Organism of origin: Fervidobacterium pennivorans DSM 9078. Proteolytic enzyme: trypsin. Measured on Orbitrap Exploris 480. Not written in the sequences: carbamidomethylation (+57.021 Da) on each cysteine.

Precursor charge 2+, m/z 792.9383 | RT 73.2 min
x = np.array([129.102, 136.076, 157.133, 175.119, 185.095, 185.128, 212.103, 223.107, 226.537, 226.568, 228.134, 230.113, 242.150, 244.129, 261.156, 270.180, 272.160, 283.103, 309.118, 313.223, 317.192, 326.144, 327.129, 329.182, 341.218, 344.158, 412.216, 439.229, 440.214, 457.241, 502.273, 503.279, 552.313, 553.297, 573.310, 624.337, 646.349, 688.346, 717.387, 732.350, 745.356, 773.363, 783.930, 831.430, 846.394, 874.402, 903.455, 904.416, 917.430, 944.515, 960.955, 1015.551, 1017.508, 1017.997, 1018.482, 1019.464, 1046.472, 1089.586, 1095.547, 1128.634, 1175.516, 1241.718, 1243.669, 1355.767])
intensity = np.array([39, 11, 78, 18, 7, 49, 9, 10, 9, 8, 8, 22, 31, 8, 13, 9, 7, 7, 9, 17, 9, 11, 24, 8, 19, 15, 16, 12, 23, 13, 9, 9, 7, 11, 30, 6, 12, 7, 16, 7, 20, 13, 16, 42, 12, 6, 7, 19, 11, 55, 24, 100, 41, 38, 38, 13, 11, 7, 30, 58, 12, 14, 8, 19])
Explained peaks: {"y1 +R": 175.12, "y3 +AA": 317.19, "y6 +SIE": 646.35, "y7 +A": 717.39, "y8 +N": 831.43, "y9 +L": 944.52, "y10 +A": 1015.55, "y11 +L": 1128.63, "y12 +L": 1241.72, "y13 +N": 1355.77, "b2 +QT": 230.11, "b3 +N": 344.16, "b4 +L": 457.24, "b2-H2O": 212.10, "b3-H2O": 326.14, "b3-NH3": 327.13, "b4-H2O": 439.23, "b4-NH3": 440.21, "b5-H2O": 552.31, "b5-NH3": 553.30, "b6-NH3": 624.34, "parent-H2O 2+": 783.93, "internal NL": 228.13, "internal TNL": 329.18, "internal NLL": 341.22}
Assignment: QTNLLALNASIEAAR (prob. 99%)
Mods: none
Molecular formula: C67H117N21O23
Intensity explained: 44%
Bonds covered: 10 of 14
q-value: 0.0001
Source protein: Methyl-accepting chemotaxis protein (Ferpe_0433, H9UAN0)
Protein's organism: Fervidobacterium pennivorans
Residues the ladder does not order: Q1-T2, S10-E12
Likely also present: LASYLDKVQALEEANNDLENK (3+, m/z 793.07): b2 185.13, y2 261.16, b3 272.16, y4 503.28, y6 732.35, y7 846.39, y8 917.43, y9 1046.47, b10 1089.59, y10 1175.52